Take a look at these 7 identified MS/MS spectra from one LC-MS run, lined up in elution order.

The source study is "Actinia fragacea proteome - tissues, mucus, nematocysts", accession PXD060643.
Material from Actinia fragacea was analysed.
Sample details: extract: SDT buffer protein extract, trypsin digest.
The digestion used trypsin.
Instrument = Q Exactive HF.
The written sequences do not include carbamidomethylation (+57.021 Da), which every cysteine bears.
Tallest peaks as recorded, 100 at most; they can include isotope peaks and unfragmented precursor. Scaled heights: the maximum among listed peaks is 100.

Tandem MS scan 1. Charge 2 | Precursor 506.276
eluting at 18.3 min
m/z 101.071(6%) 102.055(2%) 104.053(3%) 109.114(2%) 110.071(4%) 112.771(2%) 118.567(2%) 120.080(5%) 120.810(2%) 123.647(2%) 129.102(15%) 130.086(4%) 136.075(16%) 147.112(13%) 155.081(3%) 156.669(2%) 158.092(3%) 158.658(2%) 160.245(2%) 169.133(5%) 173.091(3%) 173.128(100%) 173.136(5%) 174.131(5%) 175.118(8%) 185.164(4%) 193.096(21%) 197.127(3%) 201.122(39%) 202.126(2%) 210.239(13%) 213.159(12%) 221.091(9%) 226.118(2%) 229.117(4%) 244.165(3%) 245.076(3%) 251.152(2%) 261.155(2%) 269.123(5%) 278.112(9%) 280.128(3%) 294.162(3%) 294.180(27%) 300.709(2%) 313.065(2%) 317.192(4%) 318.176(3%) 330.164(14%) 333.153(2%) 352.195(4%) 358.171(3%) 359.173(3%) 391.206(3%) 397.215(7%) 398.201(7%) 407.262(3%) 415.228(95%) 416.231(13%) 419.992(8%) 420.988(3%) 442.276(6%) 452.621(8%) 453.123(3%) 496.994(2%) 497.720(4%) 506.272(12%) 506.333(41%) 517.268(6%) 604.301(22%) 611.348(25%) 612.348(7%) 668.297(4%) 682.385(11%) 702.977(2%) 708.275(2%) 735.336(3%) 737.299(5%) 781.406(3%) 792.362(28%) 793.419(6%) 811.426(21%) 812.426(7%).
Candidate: TVEAPVPGNK (confidence 0.99)
Molecular formula: C44H74N12O15
Calculated monoisotopic mass: 1010.5397 Da
Matched intensity: 58%
Bond coverage: 7 of 9
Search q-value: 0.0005
Explained peaks:
147.112 → y(1)
261.155 → y(2)
318.176 → y(3)
415.228 → y(4)
611.348 → y(6)
682.385 → y(7)
811.426 → y(8)
201.122 → b(2)
330.164 → b(3)
129.102 → y(1)-H2O
130.086 → y(1)-NH3
398.201 → y(4)-NH3
793.419 → y(8)-H2O
397.215 → y(8)-H2O++
173.128 → a(2)
506.272 → prec++
155.081 → PG internal
169.133 → PV-CO internal
197.127 → PV internal
229.117 → VE internal
269.123 → PGN internal
294.180 → PVP internal
102.055 → E immonium
174.131 → a(2) iso1
202.126 → b(2) iso1
416.231 → y(4) iso1
612.348 → y(6) iso1
812.426 → y(8) iso1

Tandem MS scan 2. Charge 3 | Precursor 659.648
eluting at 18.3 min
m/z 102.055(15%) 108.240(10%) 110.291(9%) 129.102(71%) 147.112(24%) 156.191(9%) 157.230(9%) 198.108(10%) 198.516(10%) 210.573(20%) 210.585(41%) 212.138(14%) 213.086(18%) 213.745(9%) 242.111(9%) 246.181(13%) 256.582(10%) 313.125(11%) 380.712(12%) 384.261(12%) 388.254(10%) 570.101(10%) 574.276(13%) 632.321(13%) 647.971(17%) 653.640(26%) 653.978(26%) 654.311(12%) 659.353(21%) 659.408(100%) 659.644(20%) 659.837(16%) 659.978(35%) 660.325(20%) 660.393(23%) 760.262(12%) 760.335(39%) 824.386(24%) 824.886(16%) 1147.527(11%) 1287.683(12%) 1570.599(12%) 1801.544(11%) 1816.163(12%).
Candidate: ETVKGDAEEEEKEDQLK (confidence 0.90)
Molecular formula: C81H133N21O36
Calculated monoisotopic mass: 1975.9222 Da
Matched intensity: 44%
Bond coverage: 7 of 16
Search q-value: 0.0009
Explained peaks:
147.112 → y(1)
388.254 → y(3)
632.321 → y(5)
380.712 → y(6)++
574.276 → y(9)++
760.335 → y(13)++
824.386 → y(14)++
129.102 → y(1)-H2O
213.086 → b(2)-H2O
102.055 → a(1)
653.640 → prec-H2O+++
659.644 → prec+++
653.978 → prec-H2O+++ iso1
654.311 → prec-H2O+++ iso2
659.978 → prec+++ iso1
824.886 → y(14)++ iso1

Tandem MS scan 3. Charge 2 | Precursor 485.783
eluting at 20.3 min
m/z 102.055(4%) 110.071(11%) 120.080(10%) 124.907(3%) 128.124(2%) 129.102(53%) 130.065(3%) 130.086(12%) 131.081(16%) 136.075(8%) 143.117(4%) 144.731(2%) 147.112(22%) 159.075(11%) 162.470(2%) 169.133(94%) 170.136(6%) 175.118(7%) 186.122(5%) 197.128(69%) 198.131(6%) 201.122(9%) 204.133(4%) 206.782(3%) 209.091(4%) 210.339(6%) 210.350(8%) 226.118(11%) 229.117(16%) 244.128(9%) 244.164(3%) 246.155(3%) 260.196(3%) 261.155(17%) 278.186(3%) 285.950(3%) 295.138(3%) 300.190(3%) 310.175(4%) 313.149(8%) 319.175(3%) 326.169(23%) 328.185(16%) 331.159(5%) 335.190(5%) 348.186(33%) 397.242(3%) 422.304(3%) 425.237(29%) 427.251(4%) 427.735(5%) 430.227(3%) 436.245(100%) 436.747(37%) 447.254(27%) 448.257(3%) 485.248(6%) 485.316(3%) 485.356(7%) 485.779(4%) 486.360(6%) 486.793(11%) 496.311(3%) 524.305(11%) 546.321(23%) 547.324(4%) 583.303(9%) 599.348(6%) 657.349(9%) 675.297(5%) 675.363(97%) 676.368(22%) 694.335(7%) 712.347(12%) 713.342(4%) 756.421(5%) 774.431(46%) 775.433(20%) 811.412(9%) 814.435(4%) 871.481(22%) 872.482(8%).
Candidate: VPVEVVSNK (confidence 0.99)
Molecular formula: C43H75N11O14
Calculated monoisotopic mass: 969.5495 Da
Matched intensity: 78%
Bond coverage: 8 of 8
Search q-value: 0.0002
Explained peaks:
147.112 → y(1)
261.155 → y(2)
348.186 → y(3)
447.254 → y(4)
546.321 → y(5)
675.363 → y(6)
774.431 → y(7)
871.481 → y(8)
436.245 → y(8)++
197.128 → b(2)
425.237 → b(4)
524.305 → b(5)
129.102 → y(1)-H2O
130.086 → y(1)-NH3
244.128 → y(2)-NH3
331.159 → y(3)-NH3
430.227 → y(4)-NH3
657.349 → y(6)-H2O
756.421 → y(7)-H2O
427.735 → y(8)-NH3++
278.186 → b(3)-H2O
169.133 → a(2)
397.242 → a(4)
496.311 → a(5)
485.779 → prec++
201.122 → VE-CO internal
229.117 → VE internal
310.175 → VEV-H2O internal
326.169 → PVE internal
328.185 → VEV internal
427.251 → VEVV internal
102.055 → E immonium
170.136 → a(2) iso1
198.131 → b(2) iso1
436.747 → y(8)++ iso1
448.257 → y(4) iso1
547.324 → y(5) iso1
676.368 → y(6) iso1
775.433 → y(7) iso1
872.482 → y(8) iso1

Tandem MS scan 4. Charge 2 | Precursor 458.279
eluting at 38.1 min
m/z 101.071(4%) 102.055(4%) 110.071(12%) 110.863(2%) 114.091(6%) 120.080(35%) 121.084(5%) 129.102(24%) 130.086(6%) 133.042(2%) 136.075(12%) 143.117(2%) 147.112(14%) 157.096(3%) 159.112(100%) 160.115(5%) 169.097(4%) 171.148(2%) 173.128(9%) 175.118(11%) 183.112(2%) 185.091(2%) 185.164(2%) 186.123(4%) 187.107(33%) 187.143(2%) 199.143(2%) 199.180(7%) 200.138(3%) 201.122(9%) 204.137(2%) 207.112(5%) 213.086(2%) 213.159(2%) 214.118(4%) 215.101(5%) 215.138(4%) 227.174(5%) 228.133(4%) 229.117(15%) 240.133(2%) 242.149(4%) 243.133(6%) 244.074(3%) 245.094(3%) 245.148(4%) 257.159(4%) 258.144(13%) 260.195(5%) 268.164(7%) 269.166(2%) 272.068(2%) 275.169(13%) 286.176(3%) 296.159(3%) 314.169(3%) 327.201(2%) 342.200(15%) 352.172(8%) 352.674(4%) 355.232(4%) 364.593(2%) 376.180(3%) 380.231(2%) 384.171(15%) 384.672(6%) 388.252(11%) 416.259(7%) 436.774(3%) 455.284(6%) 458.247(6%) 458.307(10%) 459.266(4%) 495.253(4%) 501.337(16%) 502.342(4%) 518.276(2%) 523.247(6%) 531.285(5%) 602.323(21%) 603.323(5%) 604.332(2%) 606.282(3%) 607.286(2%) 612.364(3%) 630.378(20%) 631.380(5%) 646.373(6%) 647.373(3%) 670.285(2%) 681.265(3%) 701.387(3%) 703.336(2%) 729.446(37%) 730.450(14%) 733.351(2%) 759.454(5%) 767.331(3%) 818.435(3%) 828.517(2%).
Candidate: SVVELLQK (confidence 0.99)
Molecular formula: C41H74N10O13
Calculated monoisotopic mass: 914.5437 Da
Matched intensity: 57%
Bond coverage: 7 of 7
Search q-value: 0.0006
Explained peaks:
147.112 → y(1)
275.169 → y(2)
388.252 → y(3)
501.337 → y(4)
630.378 → y(5)
729.446 → y(6)
828.517 → y(7)
187.107 → b(2)
286.176 → b(3)
129.102 → y(1)-H2O
130.086 → y(1)-NH3
257.159 → y(2)-H2O
258.144 → y(2)-NH3
612.364 → y(5)-H2O
169.097 → b(2)-H2O
268.164 → b(3)-H2O
159.112 → a(2)
171.148 → VV-CO internal
199.143 → VV internal
199.180 → LL-CO internal
201.122 → VE-CO internal
215.138 → EL-CO internal
227.174 → LL internal
229.117 → VE internal
242.149 → LQ internal
243.133 → EL internal
342.200 → VEL internal
355.232 → LLQ internal
455.284 → VELL internal
101.071 → Q immonium
102.055 → E immonium
160.115 → a(2) iso1
269.166 → b(3)-H2O iso1
502.342 → y(4) iso1
631.380 → y(5) iso1
730.450 → y(6) iso1

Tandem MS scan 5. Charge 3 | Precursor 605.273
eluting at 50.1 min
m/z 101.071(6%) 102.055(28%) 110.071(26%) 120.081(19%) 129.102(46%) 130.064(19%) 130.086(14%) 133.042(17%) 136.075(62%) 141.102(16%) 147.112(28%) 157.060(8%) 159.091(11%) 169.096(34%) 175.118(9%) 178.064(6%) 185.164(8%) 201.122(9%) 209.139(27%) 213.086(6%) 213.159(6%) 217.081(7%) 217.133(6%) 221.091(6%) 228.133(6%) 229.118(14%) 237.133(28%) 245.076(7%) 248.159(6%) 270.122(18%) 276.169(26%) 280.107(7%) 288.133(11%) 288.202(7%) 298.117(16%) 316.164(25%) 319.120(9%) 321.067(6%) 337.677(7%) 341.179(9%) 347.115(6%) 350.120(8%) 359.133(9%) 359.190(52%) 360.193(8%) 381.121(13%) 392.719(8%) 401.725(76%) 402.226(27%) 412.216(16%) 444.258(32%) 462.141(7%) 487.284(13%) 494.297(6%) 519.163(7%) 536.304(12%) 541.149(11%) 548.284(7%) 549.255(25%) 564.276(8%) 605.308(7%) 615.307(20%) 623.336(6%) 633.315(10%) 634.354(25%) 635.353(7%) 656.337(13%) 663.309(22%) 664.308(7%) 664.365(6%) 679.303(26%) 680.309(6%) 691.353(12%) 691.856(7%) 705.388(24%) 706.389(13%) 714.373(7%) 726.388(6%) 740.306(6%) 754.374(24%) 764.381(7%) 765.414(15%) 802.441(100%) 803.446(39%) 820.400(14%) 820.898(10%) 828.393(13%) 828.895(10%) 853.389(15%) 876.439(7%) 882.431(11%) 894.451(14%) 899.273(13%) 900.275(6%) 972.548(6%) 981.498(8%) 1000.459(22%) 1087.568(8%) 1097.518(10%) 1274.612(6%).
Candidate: YGCCWDGLPAFKPDK (confidence 0.99)
Molecular formula: C82H116N20O23S2
Calculated monoisotopic mass: 1812.7964 Da
Matched intensity: 48%
Bond coverage: 12 of 14
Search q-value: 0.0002
Explained peaks:
147.112 → y(1)
359.190 → y(3)
487.284 → y(4)
634.354 → y(5)
705.388 → y(6)
802.441 → y(7)
401.725 → y(7)++
972.548 → y(9)
1087.568 → y(10)
221.091 → b(2)
381.121 → b(3)
541.149 → b(4)
899.273 → b(7)
129.102 → y(1)-H2O
130.086 → y(1)-NH3
341.179 → y(3)-H2O
392.719 → y(7)-H2O++
316.164 → PAF internal
359.133 → WDG internal
444.258 → PAFK internal
462.141 → CWD internal
519.163 → CWDG internal
656.337 → PAFKPD internal
120.081 → F immonium
133.042 → C(cam) immonium
136.075 → Y immonium
159.091 → W immonium
360.193 → y(3) iso1
402.226 → y(7)++ iso1
635.353 → y(5) iso1
706.389 → y(6) iso1
803.446 → y(7) iso1
900.275 → b(7) iso1

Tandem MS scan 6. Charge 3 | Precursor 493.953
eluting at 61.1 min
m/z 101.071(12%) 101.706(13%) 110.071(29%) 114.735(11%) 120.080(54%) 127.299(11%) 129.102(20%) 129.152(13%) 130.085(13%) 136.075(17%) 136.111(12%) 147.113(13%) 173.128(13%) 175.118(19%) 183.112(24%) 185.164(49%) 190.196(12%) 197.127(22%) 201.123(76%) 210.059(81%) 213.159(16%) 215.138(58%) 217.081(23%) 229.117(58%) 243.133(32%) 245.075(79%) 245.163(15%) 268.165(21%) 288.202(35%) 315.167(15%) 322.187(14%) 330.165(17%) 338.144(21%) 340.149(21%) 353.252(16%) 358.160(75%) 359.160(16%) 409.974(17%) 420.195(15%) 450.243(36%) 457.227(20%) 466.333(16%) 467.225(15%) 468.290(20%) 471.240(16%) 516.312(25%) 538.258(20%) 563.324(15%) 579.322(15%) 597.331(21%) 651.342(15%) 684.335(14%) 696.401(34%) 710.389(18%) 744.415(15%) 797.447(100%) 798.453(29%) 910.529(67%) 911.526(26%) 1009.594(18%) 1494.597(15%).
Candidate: LDELVITVEHALK (confidence 0.99)
Molecular formula: C67H114N16O21
Calculated monoisotopic mass: 1478.8344 Da
Matched intensity: 46%
Bond coverage: 9 of 12
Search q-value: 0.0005
Explained peaks:
147.113 → y(1)
468.290 → y(4)
597.331 → y(5)
696.401 → y(6)
797.447 → y(7)
910.529 → y(8)
1009.594 → y(9)
229.117 → b(2)
358.160 → b(3)
471.240 → b(4)
129.102 → y(1)-H2O
130.085 → y(1)-NH3
579.322 → y(5)-H2O
340.149 → b(3)-H2O
201.123 → a(2)
330.165 → a(3)
322.187 → HAL internal
338.144 → EHA internal
457.227 → DELV internal
467.225 → TVEH internal
110.071 → H immonium
359.160 → b(3) iso1
798.453 → y(7) iso1
911.526 → y(8) iso1

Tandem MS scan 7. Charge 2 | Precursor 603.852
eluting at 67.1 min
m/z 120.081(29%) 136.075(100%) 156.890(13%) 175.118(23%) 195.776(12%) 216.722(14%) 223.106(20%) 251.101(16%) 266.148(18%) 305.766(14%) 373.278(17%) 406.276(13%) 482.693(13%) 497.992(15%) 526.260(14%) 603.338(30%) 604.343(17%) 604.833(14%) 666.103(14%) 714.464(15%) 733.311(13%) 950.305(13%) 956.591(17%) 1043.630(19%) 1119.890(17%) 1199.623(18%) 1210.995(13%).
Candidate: YSEIDLILLK (confidence 0.90)
Molecular formula: C57H95N11O17
Calculated monoisotopic mass: 1205.6907 Da
Matched intensity: 38%
Bond coverage: 4 of 9
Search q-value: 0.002
Explained peaks:
373.278 → y(3)
714.464 → y(6)
956.591 → y(8)
1043.630 → y(9)
251.101 → b(2)
223.106 → a(2)
136.075 → Y immonium